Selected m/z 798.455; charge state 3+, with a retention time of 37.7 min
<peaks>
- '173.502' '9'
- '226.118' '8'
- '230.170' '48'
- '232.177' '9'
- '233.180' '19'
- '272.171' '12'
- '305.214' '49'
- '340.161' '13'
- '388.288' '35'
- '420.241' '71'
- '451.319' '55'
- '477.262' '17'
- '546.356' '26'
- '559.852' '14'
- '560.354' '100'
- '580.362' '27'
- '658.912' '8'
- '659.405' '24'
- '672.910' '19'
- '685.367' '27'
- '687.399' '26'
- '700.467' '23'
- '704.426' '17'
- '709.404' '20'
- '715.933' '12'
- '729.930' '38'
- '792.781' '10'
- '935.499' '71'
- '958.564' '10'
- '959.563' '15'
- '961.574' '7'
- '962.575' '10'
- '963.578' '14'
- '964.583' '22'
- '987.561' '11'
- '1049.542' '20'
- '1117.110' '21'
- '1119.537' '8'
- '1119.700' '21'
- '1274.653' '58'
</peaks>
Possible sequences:
1. [TMTpro]-DGPLK[TMTpro]PQNPEEEK[TMTpro], confident, 99%
Modified residues: a TMTpro tag on the N-terminus, a TMTpro tag on K5 and a TMTpro tag on K13; Theoretical neutral mass: 2392.3420 Da; Matched intensity: 66%; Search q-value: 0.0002; Neutral mass: 2392.343 Da; Order not shown by the fragments: P3-L4, P6-Q7, P9-E10
Peak assignments:
451.32 → y1
580.36 → y2
709.40 → y3
935.50 → y5
1049.54 → y6
1274.65 → y8
987.56 → y12++
420.24 → b1
477.26 → b2
687.40 → b4
1119.70 → b5
560.35 → b5++
672.91 → b7++
729.93 → b8++
659.41 → a4
792.78 → precursor-NH3+++
226.12 → internal PQ
340.16 → internal PQN
700.47 → internal GPLK[TMTpro]
305.21 → whole tag

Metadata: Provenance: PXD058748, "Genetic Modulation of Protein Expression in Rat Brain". The sample was prepared from Rattus norvegicus. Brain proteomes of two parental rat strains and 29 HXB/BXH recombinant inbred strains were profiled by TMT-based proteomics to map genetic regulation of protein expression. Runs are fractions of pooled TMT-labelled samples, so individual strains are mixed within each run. Conditions of this sample: material: whole brain. The proteins underwent trypsin digestion. Setup: Orbitrap Fusion, HCD.